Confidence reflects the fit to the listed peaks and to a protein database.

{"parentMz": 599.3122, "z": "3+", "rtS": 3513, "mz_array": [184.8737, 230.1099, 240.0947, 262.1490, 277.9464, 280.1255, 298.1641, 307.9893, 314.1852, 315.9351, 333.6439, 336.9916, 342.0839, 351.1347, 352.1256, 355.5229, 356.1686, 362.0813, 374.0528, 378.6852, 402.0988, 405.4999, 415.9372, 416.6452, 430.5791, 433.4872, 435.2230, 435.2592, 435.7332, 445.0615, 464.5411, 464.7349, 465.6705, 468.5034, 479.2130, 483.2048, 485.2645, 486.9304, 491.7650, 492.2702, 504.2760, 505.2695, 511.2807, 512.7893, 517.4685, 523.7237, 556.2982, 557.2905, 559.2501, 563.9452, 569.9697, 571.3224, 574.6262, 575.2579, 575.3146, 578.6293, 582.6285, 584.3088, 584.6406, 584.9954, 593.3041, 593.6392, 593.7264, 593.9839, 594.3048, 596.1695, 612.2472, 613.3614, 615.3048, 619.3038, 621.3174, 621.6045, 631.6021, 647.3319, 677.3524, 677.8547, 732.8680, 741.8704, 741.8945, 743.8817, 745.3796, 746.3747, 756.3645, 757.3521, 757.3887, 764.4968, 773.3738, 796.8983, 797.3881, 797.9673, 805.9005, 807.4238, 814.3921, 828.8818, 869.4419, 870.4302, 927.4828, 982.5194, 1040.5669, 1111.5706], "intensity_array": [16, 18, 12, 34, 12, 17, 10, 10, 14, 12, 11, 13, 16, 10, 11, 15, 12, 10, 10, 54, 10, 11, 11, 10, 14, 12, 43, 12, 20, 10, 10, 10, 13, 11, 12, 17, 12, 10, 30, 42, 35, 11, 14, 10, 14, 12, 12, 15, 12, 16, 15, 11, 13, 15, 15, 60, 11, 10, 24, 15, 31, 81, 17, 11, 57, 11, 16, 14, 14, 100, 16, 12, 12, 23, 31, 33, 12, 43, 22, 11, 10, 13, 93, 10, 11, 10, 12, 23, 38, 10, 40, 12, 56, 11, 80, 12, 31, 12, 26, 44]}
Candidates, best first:
  (cam)-KQELEEILHDLESR [uncertain, 45%]
  K(cam)QELEEILHDLESR [uncertain, 40%]
  another sequence or form [outside chance, 15%]
Fragment ions for the first candidate: 619.3038 (y5), 756.3645 (y6), 593.6392 (prec-NH3^3), 869.4419 (y7), 814.3921 (b6), 378.6852 (y6^2), 1111.5706 (y9), 741.8704 (y12^2), 435.2230 (y7^2), 805.9005 (y13^2), 797.3881 (y13-NH3^2), 504.2760 (y4), 262.1490 (y2), 677.8547 (y11^2 M+1), 927.4828 (b7), 593.3041 (prec-H2O^3), 677.3524 (y11^2), 491.7650 (y8^2), 1040.5669 (b8), 796.8983 (y13-H2O^2), 314.1852 (b2), 982.5194 (y8), 556.2982 (b4), 732.8680 (y12-H2O^2)

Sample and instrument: Biological source: Homo sapiens. The sample: strain: FreeStyle 293-F; material: cells; treatment: vehicle (DMSO); time: 10 min. Protein digestion was performed with trypsin.